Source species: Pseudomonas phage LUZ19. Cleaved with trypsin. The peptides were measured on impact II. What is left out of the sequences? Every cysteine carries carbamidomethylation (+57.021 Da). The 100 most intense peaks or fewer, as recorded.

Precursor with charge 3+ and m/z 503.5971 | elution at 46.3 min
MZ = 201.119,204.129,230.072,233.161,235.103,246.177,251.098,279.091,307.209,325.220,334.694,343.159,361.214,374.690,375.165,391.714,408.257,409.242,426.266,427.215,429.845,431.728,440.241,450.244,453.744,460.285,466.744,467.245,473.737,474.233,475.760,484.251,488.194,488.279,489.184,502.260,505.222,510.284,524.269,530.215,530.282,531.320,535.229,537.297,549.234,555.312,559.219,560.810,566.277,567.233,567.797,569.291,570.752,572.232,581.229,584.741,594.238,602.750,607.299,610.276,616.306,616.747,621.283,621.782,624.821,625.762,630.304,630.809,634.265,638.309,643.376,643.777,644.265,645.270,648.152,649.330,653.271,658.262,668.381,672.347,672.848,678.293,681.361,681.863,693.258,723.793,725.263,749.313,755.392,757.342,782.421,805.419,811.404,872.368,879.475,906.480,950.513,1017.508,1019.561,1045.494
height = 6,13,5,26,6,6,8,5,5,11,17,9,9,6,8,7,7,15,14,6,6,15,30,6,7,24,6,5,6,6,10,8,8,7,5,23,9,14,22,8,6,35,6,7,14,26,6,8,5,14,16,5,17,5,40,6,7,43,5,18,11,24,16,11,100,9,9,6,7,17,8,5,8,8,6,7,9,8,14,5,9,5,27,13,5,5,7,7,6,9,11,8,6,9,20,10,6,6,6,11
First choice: FLNDLTRPNYAGK, 99%
Mods: none
Elemental formula: C68H105N19O20
Precursor error: -5.9 ppm
Matched intensity: 21%
Backbone bonds with an ion: 6 of 12
Species: Pseudomonas phage
Observed mass: 1507.769 Da
Specificity: one end was not made by the enzyme
Residues the ladder does not order: T6-R7, P8-K13
Peak labels:
233.16,a2
343.16,int. LND
375.17,int. PNY
453.74,y8++
510.28,y9++
567.80,y10++
616.31,y11-NH3++
624.82,y11++
649.33,y6
681.36,y12++
681.86,y12++ isotope
906.48,y8
1019.56,y9